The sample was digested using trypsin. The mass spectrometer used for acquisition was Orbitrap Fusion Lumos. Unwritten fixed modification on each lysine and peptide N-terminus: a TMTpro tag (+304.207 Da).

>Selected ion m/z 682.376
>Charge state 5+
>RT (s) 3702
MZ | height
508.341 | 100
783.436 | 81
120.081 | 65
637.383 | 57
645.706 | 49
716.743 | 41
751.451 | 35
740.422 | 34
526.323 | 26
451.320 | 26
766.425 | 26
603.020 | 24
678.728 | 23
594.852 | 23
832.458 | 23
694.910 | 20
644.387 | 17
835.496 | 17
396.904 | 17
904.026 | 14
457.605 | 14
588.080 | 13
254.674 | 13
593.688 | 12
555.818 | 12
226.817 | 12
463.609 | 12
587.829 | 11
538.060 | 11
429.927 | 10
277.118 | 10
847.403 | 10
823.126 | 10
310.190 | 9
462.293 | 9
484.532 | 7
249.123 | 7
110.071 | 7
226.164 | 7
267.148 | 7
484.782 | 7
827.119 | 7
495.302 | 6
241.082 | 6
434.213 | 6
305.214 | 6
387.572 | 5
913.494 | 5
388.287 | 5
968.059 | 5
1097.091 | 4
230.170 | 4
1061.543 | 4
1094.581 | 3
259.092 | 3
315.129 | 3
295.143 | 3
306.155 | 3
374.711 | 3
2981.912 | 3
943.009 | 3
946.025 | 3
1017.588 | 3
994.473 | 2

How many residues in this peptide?
22 residues.

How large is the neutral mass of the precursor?
First m/z − 1.00728, then × 5: 3406.844 Da.

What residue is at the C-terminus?
That is lysine (K).

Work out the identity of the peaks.
451.320 y1 | 226.164 y1++ | 508.341 y2 | 254.674 y2++ | 637.383 y3 | 766.425 y4 | 913.494 y5 | 462.293 b3++ | 526.323 b4++ | 594.852 b5++ | 396.904 b5+++ | 644.387 b6++ | 429.927 b6+++ | 694.910 b7++ | 463.609 b7+++ | 751.451 b8++ | 835.496 b10++ | 904.026 b11++ | 603.020 b11+++ | 968.059 b12++ | 645.706 b12+++ | 1017.588 b13++ | 678.728 b13+++ | 716.743 b14+++ | 740.422 b15+++ | 783.436 b16+++ | 832.458 b17+++ | 310.190 y3-H2O++ | 374.711 y4-H2O++ | 241.082 EE-H2O internal | 249.123 EF-CO internal | 259.092 EE internal | 267.148 FF-CO internal | 277.118 EF internal | 295.143 FF internal | 306.155 PAH internal | 315.129 NAE internal | 434.213 PAHQ internal | 110.071 imm. H | 120.081 imm. F | 305.214 intact tag

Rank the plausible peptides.
GKEQHVTIPAHQVNAEFFEEGK [99%]

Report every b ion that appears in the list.
b3, b4, b5, b6, b7, b8, b10, b11, b12, b13, b14, b15, b16 and b17.